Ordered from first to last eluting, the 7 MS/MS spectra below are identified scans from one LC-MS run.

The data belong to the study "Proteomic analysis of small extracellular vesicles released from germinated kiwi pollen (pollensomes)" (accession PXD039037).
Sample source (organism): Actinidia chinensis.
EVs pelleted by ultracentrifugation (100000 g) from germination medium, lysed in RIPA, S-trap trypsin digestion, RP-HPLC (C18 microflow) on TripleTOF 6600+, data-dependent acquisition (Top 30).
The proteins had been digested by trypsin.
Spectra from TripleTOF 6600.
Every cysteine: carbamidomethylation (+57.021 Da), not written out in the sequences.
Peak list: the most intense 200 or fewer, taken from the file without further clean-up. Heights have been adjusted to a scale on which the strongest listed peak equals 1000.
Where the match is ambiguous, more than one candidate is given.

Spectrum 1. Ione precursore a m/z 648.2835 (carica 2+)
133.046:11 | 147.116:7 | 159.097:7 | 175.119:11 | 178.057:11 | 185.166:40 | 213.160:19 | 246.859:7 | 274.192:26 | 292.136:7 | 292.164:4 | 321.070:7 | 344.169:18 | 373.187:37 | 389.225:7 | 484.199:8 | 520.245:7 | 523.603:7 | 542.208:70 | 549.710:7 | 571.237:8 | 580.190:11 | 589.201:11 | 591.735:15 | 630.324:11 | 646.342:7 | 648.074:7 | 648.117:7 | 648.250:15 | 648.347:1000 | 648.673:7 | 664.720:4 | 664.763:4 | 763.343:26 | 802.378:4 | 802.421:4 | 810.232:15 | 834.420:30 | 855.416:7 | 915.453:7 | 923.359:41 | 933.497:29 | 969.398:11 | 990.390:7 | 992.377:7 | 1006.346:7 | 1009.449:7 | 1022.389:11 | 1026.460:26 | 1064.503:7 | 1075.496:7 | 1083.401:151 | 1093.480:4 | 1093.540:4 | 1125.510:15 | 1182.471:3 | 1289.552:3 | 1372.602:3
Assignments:
y1 175.12
a2 185.17
b2 213.16
y2 274.19
internal-CC 321.07
b3 373.19
y4 520.25
y8++ 542.21
y9++ 591.74
y6 763.34
y7 923.36
b8 1022.39
y8 1083.40
y9 1182.47
Putative IDs:
1. LVCCDQMDVR | firm

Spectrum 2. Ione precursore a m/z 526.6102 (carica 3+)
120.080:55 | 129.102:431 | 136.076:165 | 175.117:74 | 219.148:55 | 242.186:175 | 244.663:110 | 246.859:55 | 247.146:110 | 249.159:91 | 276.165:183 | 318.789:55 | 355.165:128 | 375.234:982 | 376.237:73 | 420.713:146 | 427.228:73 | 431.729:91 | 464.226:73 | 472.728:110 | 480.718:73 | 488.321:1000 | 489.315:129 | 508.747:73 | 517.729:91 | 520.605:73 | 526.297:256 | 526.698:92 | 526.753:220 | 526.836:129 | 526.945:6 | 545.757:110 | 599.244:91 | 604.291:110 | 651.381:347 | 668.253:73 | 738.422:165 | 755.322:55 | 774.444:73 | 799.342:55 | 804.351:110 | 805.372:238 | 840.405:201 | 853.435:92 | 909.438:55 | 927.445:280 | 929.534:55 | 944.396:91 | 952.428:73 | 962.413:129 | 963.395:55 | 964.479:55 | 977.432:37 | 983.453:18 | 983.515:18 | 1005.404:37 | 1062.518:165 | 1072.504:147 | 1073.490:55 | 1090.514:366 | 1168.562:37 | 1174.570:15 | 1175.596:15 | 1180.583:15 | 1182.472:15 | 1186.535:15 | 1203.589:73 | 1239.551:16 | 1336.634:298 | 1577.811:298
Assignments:
Y immonium 136.08
y1 175.12
b2 242.19
y4++ 244.66
y2 276.17
y3 375.23
y3 isotope 376.24
b8++ 420.71
y7++ 427.23
b9++ 464.23
y4 488.32
parent-H2O+++ 520.61
b10++ 545.76
y5 651.38
y6 738.42
b8 840.41
y7 853.44
b9-H2O 909.44
b9 927.45
y8-H2O 964.48
b10-H2O 1072.50
b10-NH3 1073.49
b10 1090.51
y10 1168.56
a11 1175.60
b11 1203.59
y12 1336.63
parent 1577.81
Putative IDs:
1. IKPAGEEDSYIVTR | firm

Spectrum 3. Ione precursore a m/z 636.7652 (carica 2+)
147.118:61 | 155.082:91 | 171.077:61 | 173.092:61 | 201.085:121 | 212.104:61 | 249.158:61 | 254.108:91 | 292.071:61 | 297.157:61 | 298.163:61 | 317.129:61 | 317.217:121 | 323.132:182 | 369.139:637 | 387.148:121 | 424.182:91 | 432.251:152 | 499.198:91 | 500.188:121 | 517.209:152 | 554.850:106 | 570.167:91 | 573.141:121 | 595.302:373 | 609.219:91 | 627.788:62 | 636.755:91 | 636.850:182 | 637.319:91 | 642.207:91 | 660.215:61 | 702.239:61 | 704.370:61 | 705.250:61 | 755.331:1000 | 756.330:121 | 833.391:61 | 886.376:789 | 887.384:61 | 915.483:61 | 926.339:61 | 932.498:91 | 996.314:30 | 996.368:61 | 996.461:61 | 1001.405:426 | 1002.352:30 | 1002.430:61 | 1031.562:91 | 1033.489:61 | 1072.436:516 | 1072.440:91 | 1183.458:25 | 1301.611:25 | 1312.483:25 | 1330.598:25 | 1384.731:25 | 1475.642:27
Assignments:
a2 173.09
b2 201.09
b3-H2O 254.11
y5++ 298.16
y3 317.22
b4-H2O 369.14
b4 387.15
y4 432.25
b5-H2O 500.19
internal-DMCY 570.17
y5 595.30
b6-H2O 660.22
y6 755.33
y6 isotope 756.33
y7 886.38
y7 isotope 887.38
y8 1001.41
y9 1072.44
Putative IDs:
1. EAADMCYDGLK | firm

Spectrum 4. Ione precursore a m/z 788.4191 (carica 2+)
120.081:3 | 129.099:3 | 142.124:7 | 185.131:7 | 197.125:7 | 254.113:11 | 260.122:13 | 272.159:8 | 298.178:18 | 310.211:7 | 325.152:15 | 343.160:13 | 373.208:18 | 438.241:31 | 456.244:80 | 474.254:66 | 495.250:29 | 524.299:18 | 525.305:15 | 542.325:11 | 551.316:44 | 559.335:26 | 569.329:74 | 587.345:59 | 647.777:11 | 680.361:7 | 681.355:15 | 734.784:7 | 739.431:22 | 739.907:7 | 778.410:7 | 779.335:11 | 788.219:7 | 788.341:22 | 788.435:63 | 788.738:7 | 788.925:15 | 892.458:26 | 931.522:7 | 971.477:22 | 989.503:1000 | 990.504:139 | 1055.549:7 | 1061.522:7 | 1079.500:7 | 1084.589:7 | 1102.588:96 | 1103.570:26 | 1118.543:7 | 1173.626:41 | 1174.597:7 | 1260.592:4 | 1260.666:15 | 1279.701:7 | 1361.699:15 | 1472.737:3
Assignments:
internal-AI 185.13
internal-TSA 260.12
internal-SAI 272.16
b3-H2O 298.18
internal-TSAI 373.21
b5-H2O 456.24
b5 474.25
y9++ 495.25
b6-H2O 569.33
b6 587.35
y13++ 681.36
y7 778.41
y8 892.46
y9-H2O 971.48
y9 989.50
y9 isotope 990.50
y10-H2O 1084.59
y10 1102.59
y11 1173.63
y12 1260.67
y13 1361.70
Putative IDs:
1. LTTSAIPNSQSLTSR | good

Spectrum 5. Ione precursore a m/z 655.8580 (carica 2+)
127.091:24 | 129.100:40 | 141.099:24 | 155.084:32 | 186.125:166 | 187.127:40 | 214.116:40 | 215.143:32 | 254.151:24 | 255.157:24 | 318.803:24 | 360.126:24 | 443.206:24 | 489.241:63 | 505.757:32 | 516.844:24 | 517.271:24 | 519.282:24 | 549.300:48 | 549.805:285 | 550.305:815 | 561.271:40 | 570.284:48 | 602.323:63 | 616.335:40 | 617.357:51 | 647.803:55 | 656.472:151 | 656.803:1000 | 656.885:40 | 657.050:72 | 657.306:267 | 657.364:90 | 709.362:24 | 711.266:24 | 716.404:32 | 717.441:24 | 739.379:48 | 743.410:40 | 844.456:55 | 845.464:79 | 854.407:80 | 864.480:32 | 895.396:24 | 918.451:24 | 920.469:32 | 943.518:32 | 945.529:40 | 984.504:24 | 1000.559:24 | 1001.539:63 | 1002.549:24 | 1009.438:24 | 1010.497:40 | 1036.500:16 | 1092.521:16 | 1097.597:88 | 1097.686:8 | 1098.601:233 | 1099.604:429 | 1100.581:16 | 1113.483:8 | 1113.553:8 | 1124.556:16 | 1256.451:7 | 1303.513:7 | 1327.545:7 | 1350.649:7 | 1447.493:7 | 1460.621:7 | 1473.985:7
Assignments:
a2 186.13
a2 isotope 187.13
b2 214.12
y4 517.27
y10++ 549.30
y5 616.34
y7 844.46
y8 943.52
y9 1000.56
y10 1097.60
Putative IDs:
1. NVPGVEVVNVER | good

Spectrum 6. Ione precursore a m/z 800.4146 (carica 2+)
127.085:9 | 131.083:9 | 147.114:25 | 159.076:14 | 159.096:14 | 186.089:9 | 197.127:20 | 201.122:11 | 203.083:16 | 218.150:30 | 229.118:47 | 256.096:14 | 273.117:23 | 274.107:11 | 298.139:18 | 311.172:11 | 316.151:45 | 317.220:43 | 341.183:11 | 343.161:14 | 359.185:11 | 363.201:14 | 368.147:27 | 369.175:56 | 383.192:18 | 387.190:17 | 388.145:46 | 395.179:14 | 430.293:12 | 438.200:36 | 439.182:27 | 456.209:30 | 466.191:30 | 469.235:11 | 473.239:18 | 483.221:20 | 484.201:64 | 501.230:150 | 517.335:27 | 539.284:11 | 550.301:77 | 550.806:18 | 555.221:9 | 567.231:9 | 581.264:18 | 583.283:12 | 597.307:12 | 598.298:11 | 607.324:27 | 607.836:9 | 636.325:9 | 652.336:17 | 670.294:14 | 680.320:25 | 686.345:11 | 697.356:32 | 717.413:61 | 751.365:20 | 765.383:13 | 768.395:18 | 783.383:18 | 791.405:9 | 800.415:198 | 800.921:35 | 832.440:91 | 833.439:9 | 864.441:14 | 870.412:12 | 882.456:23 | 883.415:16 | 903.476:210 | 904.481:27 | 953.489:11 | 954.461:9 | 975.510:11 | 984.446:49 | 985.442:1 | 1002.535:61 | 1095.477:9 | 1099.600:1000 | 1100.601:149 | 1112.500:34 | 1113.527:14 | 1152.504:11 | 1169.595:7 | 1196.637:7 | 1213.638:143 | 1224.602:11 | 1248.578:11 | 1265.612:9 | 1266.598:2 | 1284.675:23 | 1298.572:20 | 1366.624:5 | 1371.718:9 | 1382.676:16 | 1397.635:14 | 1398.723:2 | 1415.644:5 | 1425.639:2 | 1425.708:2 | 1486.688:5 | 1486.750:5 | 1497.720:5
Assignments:
y1 147.11
internal-SA 159.08
internal-AN 186.09
internal-PV 197.13
a2 201.12
y2 218.15
b2 229.12
internal-SAN 273.12
b3-H2O 298.14
internal-NPV 311.17
b3 316.15
y3 317.22
b4-H2O 369.18
internal-PVAD 383.19
b4 387.19
internal-DSAN 388.15
b5-H2O 483.22
b5-NH3 484.20
b5 501.23
y5 517.34
y11++ 550.30
y11++ isotope 550.81
y12++ 607.32
b7-NH3 680.32
b7 697.36
y7 717.41
b8-NH3 751.37
b8 768.40
parent-H2O++ 791.41
parent++ 800.42
parent++ isotope 800.92
y8 832.44
y8 isotope 833.44
b9 883.42
y9 903.48
y9 isotope 904.48
b10 954.46
y10 1002.54
y11 1099.60
y11 isotope 1100.60
b12-H2O 1152.50
y12 1213.64
b13-H2O 1265.61
y13 1284.68
y14 1371.72
b14 1382.68
y15 1486.75
Putative IDs:
1. LDSANPVADAESIVAK | firm

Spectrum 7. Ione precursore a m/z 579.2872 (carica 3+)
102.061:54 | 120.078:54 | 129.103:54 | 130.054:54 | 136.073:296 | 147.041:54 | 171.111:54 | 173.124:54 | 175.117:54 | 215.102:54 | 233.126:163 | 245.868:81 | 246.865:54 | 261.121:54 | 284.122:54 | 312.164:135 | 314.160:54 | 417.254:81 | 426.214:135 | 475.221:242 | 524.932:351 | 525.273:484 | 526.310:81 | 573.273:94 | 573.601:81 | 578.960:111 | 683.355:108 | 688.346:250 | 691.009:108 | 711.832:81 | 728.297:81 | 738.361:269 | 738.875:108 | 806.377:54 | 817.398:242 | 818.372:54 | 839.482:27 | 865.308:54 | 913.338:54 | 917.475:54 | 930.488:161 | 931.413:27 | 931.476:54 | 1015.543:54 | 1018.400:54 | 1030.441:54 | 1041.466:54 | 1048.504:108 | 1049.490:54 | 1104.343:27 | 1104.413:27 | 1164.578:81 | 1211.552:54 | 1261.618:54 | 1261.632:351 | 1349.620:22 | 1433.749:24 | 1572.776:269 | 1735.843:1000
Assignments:
F immonium 120.08
Y immonium 136.07
y1 175.12
internal-DV 215.10
a2 233.13
b2 261.12
y3 426.21
b4 475.22
y13+++ 524.93
parent-H2O+++ 573.27
y5 688.35
y12++ 738.36
b7 806.38
y6 817.40
y7 930.49
b9 1048.50
y9 1164.58
b10 1211.55
y10 1261.63
y13 1572.78
parent 1735.84
Putative IDs:
1. YPDVPSFLEYVHNR | firm